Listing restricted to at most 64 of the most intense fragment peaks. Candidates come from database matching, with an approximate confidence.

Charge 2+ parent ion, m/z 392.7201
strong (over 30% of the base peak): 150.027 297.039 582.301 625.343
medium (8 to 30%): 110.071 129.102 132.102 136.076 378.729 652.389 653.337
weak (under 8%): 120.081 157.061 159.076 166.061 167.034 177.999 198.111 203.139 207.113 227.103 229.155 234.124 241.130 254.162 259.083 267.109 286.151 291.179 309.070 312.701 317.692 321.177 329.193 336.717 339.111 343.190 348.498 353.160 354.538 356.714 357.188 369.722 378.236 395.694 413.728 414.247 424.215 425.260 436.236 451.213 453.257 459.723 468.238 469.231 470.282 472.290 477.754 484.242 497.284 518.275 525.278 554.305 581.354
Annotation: 582.301 b6 | 625.343 a7 | 653.337 b7 | 132.102 y1 | 329.193 a3 | 357.188 b3 | 497.284 a5 | 286.151 b2 | 203.139 y2 | 554.305 a6 | 525.278 b5
Proposed peptide: REAPAGAL [95%]
Modified residues: none
Theoretical neutral mass: 783.4239 Da
Error: +2.2 ppm
Explained intensity: 30%
Cleavages seen: 5 of 7
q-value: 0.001
Taxon: Homo sapiens
Observed mass: 783.426 Da
Residues the ladder does not order: R1-E2, P4-A5

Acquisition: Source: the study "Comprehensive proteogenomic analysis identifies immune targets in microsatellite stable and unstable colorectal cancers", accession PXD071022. Taxon: Homo sapiens. Conditions of this sample: material: primary tumor tissue (large intestine); clinical group: colorectal adenocarcinoma; extract: HLA class I peptides (W6/32 immunoprecipitation). Protease treatment was omitted before the peptides were measured. The peptides were measured on Orbitrap Ascend.